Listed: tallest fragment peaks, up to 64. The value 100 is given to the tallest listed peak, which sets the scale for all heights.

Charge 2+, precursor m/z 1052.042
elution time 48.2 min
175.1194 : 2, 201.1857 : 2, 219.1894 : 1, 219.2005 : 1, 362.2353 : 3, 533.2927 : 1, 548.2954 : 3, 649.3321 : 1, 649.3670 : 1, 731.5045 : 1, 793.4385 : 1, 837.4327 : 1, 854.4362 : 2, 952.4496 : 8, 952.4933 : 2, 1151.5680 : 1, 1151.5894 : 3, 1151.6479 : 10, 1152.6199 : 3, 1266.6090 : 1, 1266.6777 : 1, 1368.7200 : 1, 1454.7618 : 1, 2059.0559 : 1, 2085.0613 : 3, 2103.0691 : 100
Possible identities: no reliable match

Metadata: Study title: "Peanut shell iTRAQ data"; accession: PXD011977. Material from Arachis hypogaea was analysed. Sample details: run type: fraction series; material: shell; extract: high-pH reversed-phase peptide fraction; itraq channels: mixed treatment conditions. The protein sample was treated with trypsin for digestion. Instrument for these spectra: TripleTOF 5600.